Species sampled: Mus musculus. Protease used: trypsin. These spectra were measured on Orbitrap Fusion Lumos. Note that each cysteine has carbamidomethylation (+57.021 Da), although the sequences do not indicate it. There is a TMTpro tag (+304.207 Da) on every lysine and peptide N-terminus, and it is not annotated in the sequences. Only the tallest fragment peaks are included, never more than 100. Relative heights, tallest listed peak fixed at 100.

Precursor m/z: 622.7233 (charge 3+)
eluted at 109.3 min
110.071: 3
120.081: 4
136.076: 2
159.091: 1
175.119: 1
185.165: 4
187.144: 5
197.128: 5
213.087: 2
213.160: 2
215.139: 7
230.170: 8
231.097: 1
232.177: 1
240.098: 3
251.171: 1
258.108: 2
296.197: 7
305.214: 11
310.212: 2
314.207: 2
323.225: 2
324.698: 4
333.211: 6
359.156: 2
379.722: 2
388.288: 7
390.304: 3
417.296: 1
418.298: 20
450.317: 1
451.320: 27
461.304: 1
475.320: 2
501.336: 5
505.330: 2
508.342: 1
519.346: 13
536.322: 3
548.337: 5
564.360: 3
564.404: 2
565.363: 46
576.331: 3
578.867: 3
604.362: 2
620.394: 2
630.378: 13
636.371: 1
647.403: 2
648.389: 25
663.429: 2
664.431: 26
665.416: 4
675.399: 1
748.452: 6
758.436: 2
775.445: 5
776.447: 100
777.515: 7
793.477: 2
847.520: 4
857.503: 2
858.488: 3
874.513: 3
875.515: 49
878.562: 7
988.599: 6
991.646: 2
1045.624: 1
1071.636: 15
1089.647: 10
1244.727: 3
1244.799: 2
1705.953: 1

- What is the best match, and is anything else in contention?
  {"ITEQVLTLVNK": "99%"}

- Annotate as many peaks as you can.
  int VL-CO (185.165), int LT-CO (187.144), int LT-H2O (197.128), int TE-H2O (213.087), int VL (213.160), int LT (215.139), int TE (231.097), int EQ-H2O (240.098), int EQ (258.108), int VLT-H2O (296.197), whole tag (305.214), int VLT (314.207), int TEQ (359.156), a1 (390.304), b1 (418.298), y1 (451.320), b2-H2O (501.336), b2 (519.346), y2-NH3 (548.337), y2 (565.363), a3 (620.394), b3-H2O (630.378), y3-NH3 (647.403), b3 (648.389), y3 (664.431), a4 (748.452), b4-H2O (758.436), b4 (776.447), y4 (777.515), a5 (847.520), b5-H2O (857.503), b5-NH3 (858.488), b5 (875.515), y5 (878.562), b6 (988.599), y6 (991.646), b7-H2O (1071.636), b7 (1089.647)

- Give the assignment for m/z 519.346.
  m/z 519.346 is assigned as b2, that is, the first 2 residues (IT), charge 1+.

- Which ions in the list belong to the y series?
  y1, y2, y3, y4, y5 and y6.

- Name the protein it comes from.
  Dolichyl-diphosphooligosaccharide--protein glycosyltransferase subunit 1 (Rpn1, Q91YQ5), residues 479 to 489.

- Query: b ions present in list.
  b1, b2, b3, b4, b5, b6 and b7.